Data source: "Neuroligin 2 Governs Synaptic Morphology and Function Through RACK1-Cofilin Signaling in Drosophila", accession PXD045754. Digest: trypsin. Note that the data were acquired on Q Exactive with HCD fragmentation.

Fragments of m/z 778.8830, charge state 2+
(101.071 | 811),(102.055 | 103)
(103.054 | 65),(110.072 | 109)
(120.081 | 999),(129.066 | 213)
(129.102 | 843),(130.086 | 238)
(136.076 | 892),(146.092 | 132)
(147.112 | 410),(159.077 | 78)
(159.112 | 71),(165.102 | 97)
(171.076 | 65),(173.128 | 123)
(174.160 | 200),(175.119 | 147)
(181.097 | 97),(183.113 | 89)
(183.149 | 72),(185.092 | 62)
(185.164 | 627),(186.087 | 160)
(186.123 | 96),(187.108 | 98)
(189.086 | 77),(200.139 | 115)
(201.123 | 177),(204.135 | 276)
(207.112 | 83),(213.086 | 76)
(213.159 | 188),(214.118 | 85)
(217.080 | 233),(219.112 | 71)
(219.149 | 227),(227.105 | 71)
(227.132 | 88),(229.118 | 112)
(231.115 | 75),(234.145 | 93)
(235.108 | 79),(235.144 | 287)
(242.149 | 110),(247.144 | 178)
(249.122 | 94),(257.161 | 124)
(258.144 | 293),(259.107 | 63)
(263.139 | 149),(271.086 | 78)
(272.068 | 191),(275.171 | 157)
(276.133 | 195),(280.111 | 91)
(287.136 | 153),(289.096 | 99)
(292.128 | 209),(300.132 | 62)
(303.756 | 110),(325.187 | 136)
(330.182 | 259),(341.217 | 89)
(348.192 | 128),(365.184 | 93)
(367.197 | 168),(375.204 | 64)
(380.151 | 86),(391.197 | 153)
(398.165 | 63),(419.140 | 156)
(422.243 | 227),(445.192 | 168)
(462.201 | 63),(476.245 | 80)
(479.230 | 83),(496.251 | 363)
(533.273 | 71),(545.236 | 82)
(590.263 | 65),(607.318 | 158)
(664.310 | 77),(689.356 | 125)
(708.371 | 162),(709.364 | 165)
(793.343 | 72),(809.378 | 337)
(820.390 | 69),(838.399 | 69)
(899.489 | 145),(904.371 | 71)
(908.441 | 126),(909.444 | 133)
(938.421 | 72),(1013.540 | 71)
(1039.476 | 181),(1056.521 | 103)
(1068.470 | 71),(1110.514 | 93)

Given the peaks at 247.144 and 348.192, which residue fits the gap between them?
The peaks are 101.048 apart, matching threonine (T) with residue mass 101.048.

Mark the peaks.
y1 175.119
y4 496.251
y7 809.378
y8 938.421
y9 1039.476
y10 1110.514
b2 247.144
b3 348.192
b3-H2O 330.182
a2 219.149
immonium E 102.055
immonium F 120.081
immonium Y 136.076

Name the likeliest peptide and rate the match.
1) VFTVATEPTDGYTR [0.98]
Probable second peptide in the scan: TDLDVNPINVNSQK, 2+, precursor 778.90. Ions: y1 147.112, b2 217.080, y2 275.171, b4 445.192, y4 476.245, y6 689.356, y8 899.489, y9 1013.540